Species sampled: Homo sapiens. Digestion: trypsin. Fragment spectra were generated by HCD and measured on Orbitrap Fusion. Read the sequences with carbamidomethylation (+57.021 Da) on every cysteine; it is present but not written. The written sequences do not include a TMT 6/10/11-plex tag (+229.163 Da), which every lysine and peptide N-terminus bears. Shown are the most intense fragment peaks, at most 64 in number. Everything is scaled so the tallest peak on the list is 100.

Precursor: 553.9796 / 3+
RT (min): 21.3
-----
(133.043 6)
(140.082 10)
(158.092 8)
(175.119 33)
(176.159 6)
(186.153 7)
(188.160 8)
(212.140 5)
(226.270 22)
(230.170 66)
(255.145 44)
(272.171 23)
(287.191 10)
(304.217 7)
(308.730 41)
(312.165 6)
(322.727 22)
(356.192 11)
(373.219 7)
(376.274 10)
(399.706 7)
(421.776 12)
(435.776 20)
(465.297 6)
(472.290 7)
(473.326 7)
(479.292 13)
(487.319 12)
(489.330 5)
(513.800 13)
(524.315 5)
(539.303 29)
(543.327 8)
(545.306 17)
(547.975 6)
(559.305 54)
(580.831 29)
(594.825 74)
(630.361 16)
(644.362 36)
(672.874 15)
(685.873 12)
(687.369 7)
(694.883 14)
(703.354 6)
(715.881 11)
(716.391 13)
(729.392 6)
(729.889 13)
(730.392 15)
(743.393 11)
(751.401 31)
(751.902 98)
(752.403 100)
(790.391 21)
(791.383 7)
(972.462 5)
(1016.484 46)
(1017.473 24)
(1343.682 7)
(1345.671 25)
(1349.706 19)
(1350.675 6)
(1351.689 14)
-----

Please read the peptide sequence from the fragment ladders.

In neutral form, the 3+ precursor at m/z 553.9796 has a mass of 1658.917 Da.

The y-ion series, read from the C-terminus, with a start of 19.018 (water plus a proton):
y1 175.119: +156.101 = R
y2 272.171: +97.052 = P
y3 373.219: +101.048 = T
y4 472.290: +99.071 = V
y5 543.327: +71.037 = A
y6 703.354: +160.027 = C(+57.02)
y7 790.391: +87.037 = S
y9 1016.484: +226.093 = a gap, perhaps E + P
From the final y ion to the full peptide (MH+): 643.44 = a gap, perhaps G + K(+229.16), after taking off the terminal +229.16

So far the sequence reads {643.44}{226.093}SCAVTPR, with masses in place of the unread parts.

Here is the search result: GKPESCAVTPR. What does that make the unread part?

[+229.1629]-GK[+229.1629] weighs 643.442, for the gap of 643.44.
PE weighs 226.095, for the gap of 226.093.
Peptide mass: 1658.918 Da (calculated).

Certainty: 99%
Peak assignments: 133.043 -> imm. C(cam), 158.092 -> y1-NH3, 175.119 -> y1, 230.170 -> whole tag, 255.145 -> y2-NH3, 272.171 -> y2, 287.191 -> b1, 322.727 -> b2++, 356.192 -> y3-NH3, 373.219 -> y3, 435.776 -> b4++, 472.290 -> y4, 479.292 -> b5++, 543.327 -> y5, 547.975 -> precursor-H2O+++, 559.305 -> b6++, 594.825 -> b7++, 644.362 -> b8++, 685.873 -> b9-H2O++, 687.369 -> y10++, 694.883 -> b9++, 703.354 -> y6, 790.391 -> y7, 1016.484 -> y9